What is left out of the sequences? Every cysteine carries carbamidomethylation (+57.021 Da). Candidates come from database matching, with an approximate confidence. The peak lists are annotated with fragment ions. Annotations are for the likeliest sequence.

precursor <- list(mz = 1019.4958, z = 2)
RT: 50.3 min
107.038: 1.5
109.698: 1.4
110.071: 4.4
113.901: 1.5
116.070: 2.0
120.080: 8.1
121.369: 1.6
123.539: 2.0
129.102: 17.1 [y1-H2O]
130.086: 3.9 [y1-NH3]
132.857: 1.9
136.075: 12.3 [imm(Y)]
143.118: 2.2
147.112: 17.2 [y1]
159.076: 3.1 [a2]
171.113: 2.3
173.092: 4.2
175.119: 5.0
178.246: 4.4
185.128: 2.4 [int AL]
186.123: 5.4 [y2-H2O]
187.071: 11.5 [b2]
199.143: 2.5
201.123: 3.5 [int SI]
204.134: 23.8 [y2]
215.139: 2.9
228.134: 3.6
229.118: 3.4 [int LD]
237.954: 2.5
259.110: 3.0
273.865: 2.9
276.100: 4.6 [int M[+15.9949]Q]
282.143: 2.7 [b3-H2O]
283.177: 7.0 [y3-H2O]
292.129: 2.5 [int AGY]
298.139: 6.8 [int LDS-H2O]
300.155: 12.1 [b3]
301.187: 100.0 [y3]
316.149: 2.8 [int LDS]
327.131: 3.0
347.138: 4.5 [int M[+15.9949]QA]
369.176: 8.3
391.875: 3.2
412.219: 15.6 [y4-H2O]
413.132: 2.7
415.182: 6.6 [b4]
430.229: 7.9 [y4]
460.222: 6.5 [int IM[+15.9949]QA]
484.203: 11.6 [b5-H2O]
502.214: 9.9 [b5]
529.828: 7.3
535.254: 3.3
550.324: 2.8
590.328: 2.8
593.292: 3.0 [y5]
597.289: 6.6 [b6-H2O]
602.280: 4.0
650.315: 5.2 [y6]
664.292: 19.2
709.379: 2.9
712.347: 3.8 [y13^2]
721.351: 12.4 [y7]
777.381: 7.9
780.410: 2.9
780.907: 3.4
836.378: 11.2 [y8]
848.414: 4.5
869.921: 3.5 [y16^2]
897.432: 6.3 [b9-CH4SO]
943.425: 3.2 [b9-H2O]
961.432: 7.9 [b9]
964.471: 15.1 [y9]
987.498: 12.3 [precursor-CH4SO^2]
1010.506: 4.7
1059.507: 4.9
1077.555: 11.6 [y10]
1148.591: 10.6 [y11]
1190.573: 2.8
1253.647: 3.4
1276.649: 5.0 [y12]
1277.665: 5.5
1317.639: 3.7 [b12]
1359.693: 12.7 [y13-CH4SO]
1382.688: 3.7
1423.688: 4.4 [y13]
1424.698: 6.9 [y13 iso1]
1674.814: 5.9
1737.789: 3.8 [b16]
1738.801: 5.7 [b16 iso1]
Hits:
  DALDSIM[+15.9949]QAIKDAGYEPGK (confidence 99%)
Molecular formula: C87H140N22O32S | Explained intensity: 73% | Source protein: Enolase (eno, A0A2A6EF08) | Protein positions: 216-234 | Species: Prevotella intermedia | Measured neutral mass: 2036.977 Da

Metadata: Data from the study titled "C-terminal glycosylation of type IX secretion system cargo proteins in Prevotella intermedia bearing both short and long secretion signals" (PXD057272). The sample originates from Prevotella intermedia ATCC 25611 = DSM 20706. The study characterises C-terminal glycosylation and signal cleavage of type IX secretion system cargo proteins in Prevotella intermedia, which carry short or long C-terminal signal domains. Membrane and outer membrane vesicle fractions were partially deglycosylated, separated by SDS-PAGE into gel segments and analysed by LC-MS/MS; culture fluid proteins below 10 kDa were analysed to locate cleavage sites. For digestion, trypsin was used. Instrument of acquisition: Orbitrap Fusion Lumos.